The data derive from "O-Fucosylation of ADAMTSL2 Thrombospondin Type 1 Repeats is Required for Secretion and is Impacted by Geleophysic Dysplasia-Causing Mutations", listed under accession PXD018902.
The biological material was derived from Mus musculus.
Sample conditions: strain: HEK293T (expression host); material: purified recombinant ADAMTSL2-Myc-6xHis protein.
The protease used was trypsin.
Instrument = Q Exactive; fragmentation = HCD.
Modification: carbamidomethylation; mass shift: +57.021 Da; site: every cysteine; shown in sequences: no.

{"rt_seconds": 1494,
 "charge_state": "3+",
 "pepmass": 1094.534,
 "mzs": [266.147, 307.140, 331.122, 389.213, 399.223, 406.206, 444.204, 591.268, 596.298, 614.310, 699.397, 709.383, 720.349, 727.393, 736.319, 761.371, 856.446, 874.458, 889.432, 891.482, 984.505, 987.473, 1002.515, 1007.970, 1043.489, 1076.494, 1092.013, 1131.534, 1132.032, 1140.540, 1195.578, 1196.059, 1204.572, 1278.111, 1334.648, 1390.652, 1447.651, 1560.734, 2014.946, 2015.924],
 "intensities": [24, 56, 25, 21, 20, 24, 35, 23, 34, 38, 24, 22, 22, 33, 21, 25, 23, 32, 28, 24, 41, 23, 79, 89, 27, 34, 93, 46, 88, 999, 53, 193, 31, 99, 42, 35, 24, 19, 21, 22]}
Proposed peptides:
  LGLN[Deamidated]SQLFQPPAPEVELGPSRGQESNEVCK: 80%
  anything else: 20%
Observed mass: 3280.580 Da
Annotation: 266.147 -> int. PPA; 307.140 -> y2+; 331.122 -> int. N[Deamidated]SQ; 389.213 -> int. QLF; 399.223 -> b4+; 406.206 -> y3+; 444.204 -> int. LN[Deamidated]SQ; 596.298 -> b6-H2O+; 614.310 -> b6+; 699.397 -> a7+; 709.383 -> b7-H2O+; 727.393 -> b7+; 736.319 -> y6+; 856.446 -> b8-H2O+; 874.458 -> b8+; 984.505 -> b9-H2O+; 1002.515 -> b9+; 1007.970 -> y18++; 1043.489 -> y19++; 1092.013 -> y20++; 1131.534 -> y21-H2O++; 1132.032 -> y21-NH3++; 1140.540 -> y21++; 1195.578 -> y22-H2O++; 1196.059 -> y22-NH3++; 1204.572 -> y22++; 1278.111 -> y23++; 1334.648 -> y24++; 1447.651 -> y13+; 1560.734 -> y14+; 2014.946 -> y18+